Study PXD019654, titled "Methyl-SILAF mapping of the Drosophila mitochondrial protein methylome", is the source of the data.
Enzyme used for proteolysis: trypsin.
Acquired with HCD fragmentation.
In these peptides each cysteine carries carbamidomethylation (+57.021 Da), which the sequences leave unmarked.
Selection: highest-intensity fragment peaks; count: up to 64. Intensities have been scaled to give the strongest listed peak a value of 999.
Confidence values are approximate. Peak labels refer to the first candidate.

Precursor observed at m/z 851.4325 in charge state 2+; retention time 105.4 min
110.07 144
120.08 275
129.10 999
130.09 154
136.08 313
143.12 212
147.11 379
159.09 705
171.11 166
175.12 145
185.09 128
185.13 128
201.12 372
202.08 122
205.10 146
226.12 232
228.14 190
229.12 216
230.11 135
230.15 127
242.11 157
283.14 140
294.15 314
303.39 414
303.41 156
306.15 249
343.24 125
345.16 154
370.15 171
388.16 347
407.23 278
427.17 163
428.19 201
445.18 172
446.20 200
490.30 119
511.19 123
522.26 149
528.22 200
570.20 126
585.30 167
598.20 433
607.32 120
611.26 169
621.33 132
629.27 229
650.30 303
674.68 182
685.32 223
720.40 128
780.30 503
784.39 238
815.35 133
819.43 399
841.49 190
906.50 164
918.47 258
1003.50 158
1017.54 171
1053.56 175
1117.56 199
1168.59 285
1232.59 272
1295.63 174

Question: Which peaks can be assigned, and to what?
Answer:
y1 +K	147.11
y2 +M(ox)	294.15
y3 +L	407.23
y4 +D	522.26
y5 +Y	685.32
y6 +V	784.39
y9 +FSV	1117.56
y10 +D	1232.59
b2 +GL	171.11
b3 +G	228.14
b6 +NKD	585.30
b9 +FSV	918.47
b10 +V	1017.54
b12 +YD	1295.63
y1-H2O	129.10
y1-NH3	130.09
y2-CH4SO	230.15
y3-CH4SO	343.24
y5-CH4SO	621.33
y6-CH4SO	720.40
y8-CH4SO	906.50
y9-CH4SO	1053.56
y10-CH4SO	1168.59
a2	143.12
prec-CH4SO++	819.43
imm F	120.08
imm Y	136.08

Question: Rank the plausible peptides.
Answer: GLGNKDFSVVYDLM(ox)K - confident, 99%

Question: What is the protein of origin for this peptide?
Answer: 3-hydroxyisobutyrate dehydrogenase, mitochondrial (Hibadh, Q9V8M5), residues 304 to 318; the same sequence is also encoded elsewhere (other genes: 1).

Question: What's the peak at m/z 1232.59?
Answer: Peak at m/z 1232.59, assigned y10: the last 10 residues (DFSVVYDLMK), charge 1+.

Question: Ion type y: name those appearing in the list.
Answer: y1, y2, y3, y4, y5, y6, y9 and y10.

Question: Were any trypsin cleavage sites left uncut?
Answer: 1; cleavage was missed after K5.